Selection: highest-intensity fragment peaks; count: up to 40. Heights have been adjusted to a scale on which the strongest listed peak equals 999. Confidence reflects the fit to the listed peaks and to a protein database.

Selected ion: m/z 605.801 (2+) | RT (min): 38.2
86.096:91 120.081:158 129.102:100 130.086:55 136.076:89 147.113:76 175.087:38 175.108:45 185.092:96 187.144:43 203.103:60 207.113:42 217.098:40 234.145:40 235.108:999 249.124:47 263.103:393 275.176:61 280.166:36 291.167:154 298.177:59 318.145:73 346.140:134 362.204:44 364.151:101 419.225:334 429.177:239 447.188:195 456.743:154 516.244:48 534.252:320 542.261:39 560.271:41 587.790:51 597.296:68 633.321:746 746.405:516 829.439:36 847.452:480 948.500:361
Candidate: DFTTIVDGAGSK
Assignment confidence: 0.50
Alternative assignments: DFTTLVDGAGSK, 0.50
Mass alone cannot separate the I and L versions.
Observed mass: 1209.587 Da
Fragment ions for the first candidate: imm(L/I) at 86.096 | imm(F) at 120.081 | y1-H2O at 129.102 | y1-NH3 at 130.086 | y1 at 147.113 | int TT-CO at 175.108 | int TT-H2O at 185.092 | int TT at 203.103 | y2 at 234.145 | a2 at 235.108 | int FT at 249.124 | b2 at 263.103 | y3 at 291.167 | b3-H2O at 346.140 | y4 at 362.204 | b3 at 364.151 | y5 at 419.225 | b4-H2O at 447.188 | y6-H2O at 516.244 | y6 at 534.252 | b5-H2O at 560.271 | y7 at 633.321 | y8 at 746.405 | y9-H2O at 829.439 | y9 at 847.452 | y10 at 948.500

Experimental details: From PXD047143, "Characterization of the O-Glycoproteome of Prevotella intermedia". The sample was taken from Prevotella intermedia ATCC 25611 = DSM 20706. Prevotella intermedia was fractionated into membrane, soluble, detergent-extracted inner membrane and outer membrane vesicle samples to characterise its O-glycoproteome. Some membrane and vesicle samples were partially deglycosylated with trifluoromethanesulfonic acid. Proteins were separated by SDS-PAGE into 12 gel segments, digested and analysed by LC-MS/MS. Conditions of this sample: strain: ATCC 25611. The sample was digested using trypsin. Instrument = Orbitrap Fusion Lumos.